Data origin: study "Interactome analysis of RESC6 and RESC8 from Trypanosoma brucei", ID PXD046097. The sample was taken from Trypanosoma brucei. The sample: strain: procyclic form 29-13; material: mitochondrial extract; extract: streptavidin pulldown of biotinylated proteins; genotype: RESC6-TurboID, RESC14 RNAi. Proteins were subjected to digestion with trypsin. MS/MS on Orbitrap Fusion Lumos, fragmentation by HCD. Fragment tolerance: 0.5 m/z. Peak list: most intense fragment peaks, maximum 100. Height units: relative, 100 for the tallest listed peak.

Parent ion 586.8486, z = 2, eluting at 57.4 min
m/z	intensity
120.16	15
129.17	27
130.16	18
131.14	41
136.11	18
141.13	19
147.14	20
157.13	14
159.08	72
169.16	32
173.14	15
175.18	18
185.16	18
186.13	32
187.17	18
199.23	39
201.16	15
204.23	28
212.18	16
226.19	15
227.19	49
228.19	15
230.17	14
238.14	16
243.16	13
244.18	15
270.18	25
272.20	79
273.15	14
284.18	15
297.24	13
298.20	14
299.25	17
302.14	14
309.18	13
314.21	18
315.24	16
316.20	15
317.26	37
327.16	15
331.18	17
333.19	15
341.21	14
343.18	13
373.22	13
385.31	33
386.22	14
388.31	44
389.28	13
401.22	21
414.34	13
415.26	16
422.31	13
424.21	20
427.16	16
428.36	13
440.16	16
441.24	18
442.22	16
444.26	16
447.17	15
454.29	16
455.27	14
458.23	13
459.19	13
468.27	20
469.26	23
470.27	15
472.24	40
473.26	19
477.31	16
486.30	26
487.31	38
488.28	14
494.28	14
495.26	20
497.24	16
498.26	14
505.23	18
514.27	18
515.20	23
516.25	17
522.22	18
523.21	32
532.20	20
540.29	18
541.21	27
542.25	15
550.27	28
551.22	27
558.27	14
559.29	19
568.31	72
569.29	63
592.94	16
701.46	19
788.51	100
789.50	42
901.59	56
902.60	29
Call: SALLSDVVALGK (secure)
Modified residues: none
Explained intensity: 36%
Bonds covered: 9 of 11
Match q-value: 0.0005
Source protein: Uncharacterized protein (Tb06.26G9.1160, Q586Y6)
Protein's organism: Trypanosoma brucei
Measured neutral mass: 1171.683 Da
Fragment ions: 147.14: y(1)+ | 204.23: y(2)+ | 317.26: y(3)+ | 388.31: y(4)+ | 487.31: y(5)+ | 701.46: y(7)+ | 788.51: y(8)+ | 901.59: y(9)+ | 159.08: b(2)+ | 272.20: b(3)+ | 385.31: b(4)+ | 472.24: b(5)+ | 129.17: y(1)-H2O+ | 186.13: y(2)-H2O+ | 299.25: y(3)-H2O+ | 141.13: b(2)-H2O+ | 454.29: b(5)-H2O+ | 131.14: a(2)+ | 244.18: a(3)+ | 389.28: y(4)+ isotope | 488.28: y(5)+ isotope | 789.50: y(8)+ isotope | 902.60: y(9)+ isotope